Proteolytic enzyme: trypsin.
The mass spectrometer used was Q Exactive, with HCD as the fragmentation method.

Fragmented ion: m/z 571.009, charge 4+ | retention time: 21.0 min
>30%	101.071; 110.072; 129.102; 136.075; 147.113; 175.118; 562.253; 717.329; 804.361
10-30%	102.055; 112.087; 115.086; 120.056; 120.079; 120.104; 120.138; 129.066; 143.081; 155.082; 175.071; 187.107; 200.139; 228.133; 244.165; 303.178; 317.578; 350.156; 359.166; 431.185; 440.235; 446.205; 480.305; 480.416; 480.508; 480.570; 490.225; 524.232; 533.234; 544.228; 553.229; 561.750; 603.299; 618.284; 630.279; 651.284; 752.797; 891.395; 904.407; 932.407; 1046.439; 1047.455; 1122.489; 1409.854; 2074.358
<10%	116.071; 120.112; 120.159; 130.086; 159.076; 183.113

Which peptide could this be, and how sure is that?
SDRPSSSSQNIGSSSSNYHQR 99%

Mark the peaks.
imm. Q (101.071) | imm. H (110.072) | imm. R-NH3 (112.087) | imm. Y (136.075) | a2+ (175.071) | y1+ (175.118) | int(NI-CO) (200.139) | int(NI) (228.133) | y2+ (303.178) | b7-H2O++ (350.156) | b3+ (359.166) | y3+ (440.235) | y7++ (446.205) | y9-H2O++ (524.232) | y9++ (533.234) | y10-NH3++ (553.229) | y10++ (561.750) | y4+ (603.299) | y11++ (618.284) | b6+ (630.279) | b7+ (717.329) | b8+ (804.361) | y7+ (891.395) | y17-H2O++ (904.407) | b9+ (932.407) | b10+ (1046.439) | y9-H2O+ (1047.455) | y10+ (1122.489)

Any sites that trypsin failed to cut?
No missed sites.

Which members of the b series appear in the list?
b3, b6, b7, b8, b9 and b10.

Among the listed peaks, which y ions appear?
y1, y2, y3, y4, y7, y9, y10 and y11.

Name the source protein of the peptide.
Ciz1 zinc finger protein, isoform A (Ciz1, Q9VT61), residues 128 to 148.